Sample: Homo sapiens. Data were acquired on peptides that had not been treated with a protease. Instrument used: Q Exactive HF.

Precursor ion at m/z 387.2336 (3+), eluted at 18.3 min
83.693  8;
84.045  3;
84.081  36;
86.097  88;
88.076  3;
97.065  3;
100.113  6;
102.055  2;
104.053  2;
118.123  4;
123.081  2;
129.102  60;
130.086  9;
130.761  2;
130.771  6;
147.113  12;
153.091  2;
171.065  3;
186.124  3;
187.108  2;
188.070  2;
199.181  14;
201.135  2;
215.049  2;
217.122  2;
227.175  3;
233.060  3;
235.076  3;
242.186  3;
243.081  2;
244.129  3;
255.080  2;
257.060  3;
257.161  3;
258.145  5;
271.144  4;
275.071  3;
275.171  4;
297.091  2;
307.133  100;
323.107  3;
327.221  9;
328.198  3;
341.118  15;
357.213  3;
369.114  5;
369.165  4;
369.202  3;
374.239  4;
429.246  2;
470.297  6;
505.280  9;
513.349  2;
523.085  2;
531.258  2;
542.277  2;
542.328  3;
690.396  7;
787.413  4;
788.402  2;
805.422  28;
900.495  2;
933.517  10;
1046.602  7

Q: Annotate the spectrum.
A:
84.05	imm. Q-NH3
84.08	imm. K-NH3
86.10	imm. L/I
104.05	imm. M
129.10	y1-H2O
130.09	y1-NH3
147.11	y1
199.18	a2
227.18	b2
257.16	y2-H2O
258.15	y2-NH3
275.17	y2
357.21	y3-NH3
374.24	y3
429.25	int(KDGK)
470.30	b4
505.28	y4
690.40	y6
787.41	y7-H2O
788.40	y7-NH3
805.42	y7
933.52	y8
1046.60	y9

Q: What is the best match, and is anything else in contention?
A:
#1 ILKDGKMVQK: 99%

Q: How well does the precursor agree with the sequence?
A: We calculate m/z 387.2338, so the error is -0.4 ppm.

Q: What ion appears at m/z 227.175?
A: At m/z 227.175: b2, corresponding to the first 2 residues (IL), charge 1+.